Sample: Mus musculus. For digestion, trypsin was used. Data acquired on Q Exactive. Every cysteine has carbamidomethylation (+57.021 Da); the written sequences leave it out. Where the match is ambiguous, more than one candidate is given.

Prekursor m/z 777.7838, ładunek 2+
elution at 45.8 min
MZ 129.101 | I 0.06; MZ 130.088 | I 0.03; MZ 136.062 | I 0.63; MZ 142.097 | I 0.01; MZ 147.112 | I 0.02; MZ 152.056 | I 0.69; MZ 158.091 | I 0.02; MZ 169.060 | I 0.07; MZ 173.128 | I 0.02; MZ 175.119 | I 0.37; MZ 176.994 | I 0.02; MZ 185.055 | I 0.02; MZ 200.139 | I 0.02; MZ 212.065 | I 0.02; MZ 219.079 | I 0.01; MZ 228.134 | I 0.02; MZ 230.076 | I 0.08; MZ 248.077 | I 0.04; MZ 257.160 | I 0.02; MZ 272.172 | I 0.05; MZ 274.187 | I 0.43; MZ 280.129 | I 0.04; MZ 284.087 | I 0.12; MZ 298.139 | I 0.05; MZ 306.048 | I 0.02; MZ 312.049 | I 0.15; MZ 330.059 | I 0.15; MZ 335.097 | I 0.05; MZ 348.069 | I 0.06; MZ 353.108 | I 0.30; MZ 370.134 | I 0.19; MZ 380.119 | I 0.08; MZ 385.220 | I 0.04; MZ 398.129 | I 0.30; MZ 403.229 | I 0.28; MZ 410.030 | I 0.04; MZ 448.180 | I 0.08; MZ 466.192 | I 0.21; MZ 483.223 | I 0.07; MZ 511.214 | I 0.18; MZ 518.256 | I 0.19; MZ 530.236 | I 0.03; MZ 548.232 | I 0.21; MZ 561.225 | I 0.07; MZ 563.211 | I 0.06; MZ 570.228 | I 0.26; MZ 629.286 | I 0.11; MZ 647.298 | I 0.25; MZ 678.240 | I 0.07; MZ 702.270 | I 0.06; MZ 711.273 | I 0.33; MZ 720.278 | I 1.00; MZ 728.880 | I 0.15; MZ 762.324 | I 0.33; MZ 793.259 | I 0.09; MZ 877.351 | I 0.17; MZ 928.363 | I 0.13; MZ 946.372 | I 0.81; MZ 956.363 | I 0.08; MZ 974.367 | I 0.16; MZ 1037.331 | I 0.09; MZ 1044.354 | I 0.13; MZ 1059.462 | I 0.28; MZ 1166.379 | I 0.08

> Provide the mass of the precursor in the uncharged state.
1553.553 Da = 2 × (m/z − 1.00728).

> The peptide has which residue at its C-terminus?
Arginine (R)

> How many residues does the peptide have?
13 residues in total.

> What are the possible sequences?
{"[Gln->pyro-Glu]-QGDNIS[Phospho]DDEDEVR": "near certain, 99%"}

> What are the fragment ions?
175.119 y1 +R
274.187 y2 +V
403.229 y3 +E
518.256 y4 +D
647.298 y5 +E
762.324 y6 +D
877.351 y7 +D
1044.354 y8 +S[Phospho]
169.060 b2 +[Gln->pyro-Glu]-QG
284.087 b3 +D
398.129 b4 +N
511.214 b5 +I
158.091 y1-NH3
257.160 y2-NH3
385.220 y3-H2O
629.286 y5-H2O
946.372 y8-H3PO4
1059.462 y9-H3PO4
530.236 y9-H3PO4++
380.119 b4-H2O
370.134 a4
483.223 a5
200.139 int NI-CO
228.134 int NI
230.076 int DN